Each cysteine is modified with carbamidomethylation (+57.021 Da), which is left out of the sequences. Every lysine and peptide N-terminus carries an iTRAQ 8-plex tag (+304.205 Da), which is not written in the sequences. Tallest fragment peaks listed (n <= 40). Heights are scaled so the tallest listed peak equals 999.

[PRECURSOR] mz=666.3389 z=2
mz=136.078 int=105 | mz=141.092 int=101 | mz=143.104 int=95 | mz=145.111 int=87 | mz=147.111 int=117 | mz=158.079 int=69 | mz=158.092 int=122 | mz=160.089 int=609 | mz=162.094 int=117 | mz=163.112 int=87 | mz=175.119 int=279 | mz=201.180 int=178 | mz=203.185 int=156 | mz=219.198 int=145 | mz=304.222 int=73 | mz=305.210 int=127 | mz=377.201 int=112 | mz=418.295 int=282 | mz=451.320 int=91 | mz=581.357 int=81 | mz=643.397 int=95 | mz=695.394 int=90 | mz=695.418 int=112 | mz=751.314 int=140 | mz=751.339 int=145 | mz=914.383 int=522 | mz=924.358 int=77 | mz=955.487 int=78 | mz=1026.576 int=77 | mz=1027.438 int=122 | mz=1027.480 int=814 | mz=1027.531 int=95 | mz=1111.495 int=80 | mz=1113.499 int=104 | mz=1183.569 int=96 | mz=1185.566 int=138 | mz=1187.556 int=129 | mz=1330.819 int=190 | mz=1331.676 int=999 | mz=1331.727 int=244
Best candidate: IYNMEMAR
Confidence: 99%
PTMs: only the fixed ones
Theoretical neutral mass: 1330.6680 Da
Mass error: -3.6 ppm
Organism: Mus musculus
Identified fragments:
  175.12 y1 +R
  377.20 y3 +MA
  751.31 y6 +NME
  914.38 y7 +Y
  418.30 b1 +I
  581.36 b2 +Y
  695.39 b3 +N
  955.49 b5 +ME
  158.09 y1-NH3
  1331.68 parent
  136.08 Imm-Y
  305.21 cleaved tag

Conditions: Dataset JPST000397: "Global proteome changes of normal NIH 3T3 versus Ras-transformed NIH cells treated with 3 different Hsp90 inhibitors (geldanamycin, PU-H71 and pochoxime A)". The sample was sourced from Mus musculus. Recorded for this sample: material: cultured fibroblast cells; time: 24 h treatment; medium: DMEM with 10% fetal bovine serum; mixed in run: normal NIH-3T3 and Ras-transformed NIH-3T3 cells treated with vehicle (DMSO), geldanamycin, PU-H71 or pochoxime A. enzyme=trypsin. The experiment used TripleTOF 5600 as its mass spectrometer.